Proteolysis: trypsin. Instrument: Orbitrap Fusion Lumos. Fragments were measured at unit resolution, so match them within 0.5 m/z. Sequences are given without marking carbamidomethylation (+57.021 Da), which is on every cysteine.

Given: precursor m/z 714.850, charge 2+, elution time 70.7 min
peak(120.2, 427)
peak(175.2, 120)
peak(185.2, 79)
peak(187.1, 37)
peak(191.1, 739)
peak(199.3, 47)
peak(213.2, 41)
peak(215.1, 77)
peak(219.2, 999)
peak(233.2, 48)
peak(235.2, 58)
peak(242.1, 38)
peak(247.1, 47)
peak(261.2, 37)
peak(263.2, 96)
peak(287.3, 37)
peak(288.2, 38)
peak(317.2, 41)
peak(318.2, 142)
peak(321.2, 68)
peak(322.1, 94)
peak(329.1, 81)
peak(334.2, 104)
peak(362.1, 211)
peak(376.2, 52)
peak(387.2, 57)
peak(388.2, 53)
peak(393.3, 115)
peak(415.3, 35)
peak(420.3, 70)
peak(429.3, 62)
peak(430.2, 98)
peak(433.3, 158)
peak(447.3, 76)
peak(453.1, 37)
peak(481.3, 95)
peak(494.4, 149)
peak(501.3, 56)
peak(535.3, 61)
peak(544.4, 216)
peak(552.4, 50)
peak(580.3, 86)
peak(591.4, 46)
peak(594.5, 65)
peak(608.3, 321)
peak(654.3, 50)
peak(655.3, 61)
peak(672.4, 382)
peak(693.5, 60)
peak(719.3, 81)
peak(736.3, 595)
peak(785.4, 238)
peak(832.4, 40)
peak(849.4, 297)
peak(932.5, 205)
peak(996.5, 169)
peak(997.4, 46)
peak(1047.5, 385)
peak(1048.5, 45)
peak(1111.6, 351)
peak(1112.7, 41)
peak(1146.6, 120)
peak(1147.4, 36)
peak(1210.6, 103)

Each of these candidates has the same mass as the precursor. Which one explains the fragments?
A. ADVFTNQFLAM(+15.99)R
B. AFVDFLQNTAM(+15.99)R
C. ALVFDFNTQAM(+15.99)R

Candidate B: AFVDFLQNTAM(+15.99)R.

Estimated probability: 0.99
Assigned peaks: Imm-F = 120.2, y_1 = 175.2, a_2 = 191.1, b_2 = 219.2, b_3 = 318.2, y_2 = 322.1, y_3-NH3 = 376.2, y_3 = 393.3, b_4-H2O = 415.3, b_4 = 433.3, y_4 = 494.4, a_5 = 552.4, b_5 = 580.3, y_5-NH3 = 591.4, y_5 = 608.3, b_6 = 693.5, y_6-NH3 = 719.3, y_6 = 736.3, y_7-NH3 = 832.4, y_7 = 849.4, y_8 = 996.5, y_8 isotope = 997.4, y_9 = 1111.6, y_9 isotope = 1112.7, y_10 = 1210.6